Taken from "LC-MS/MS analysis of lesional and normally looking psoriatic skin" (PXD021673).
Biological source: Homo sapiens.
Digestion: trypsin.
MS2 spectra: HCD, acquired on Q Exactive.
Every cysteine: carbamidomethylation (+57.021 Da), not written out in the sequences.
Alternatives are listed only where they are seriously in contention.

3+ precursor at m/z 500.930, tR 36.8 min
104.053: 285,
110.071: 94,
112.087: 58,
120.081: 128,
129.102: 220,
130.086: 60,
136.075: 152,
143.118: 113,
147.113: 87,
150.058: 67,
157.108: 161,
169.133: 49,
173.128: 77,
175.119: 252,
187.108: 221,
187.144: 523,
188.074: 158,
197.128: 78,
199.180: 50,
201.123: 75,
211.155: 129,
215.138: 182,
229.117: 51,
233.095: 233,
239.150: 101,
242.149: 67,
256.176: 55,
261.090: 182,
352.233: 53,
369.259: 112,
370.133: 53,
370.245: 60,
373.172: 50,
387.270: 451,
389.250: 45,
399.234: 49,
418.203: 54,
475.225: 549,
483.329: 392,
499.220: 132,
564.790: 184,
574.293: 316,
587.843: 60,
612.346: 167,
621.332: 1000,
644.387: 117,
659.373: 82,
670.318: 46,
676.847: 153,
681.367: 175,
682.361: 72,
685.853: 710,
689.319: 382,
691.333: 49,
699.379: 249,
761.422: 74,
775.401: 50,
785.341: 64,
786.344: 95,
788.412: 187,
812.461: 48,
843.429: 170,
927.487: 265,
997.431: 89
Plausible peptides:
#1 QRVVESLDVGQDR - 99%
Matched intensity: 25%
Cleavages seen: 7 of 12
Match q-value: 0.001
From protein: Collagen alpha-3(VI) chain (COL6A3, P12111)
Position in protein: 1052-1064
Taxon: Homo sapiens
Precursor neutral mass: 1499.768 Da
Ion assignments:
mz,ion
175.119,y1
418.203,y3
475.225,y4
574.293,y5
689.319,y6
612.346,b5
699.379,b6
812.461,b7
927.487,b8
157.108,y1-H2O
681.367,b6-H2O
112.087,imm(R-NH3)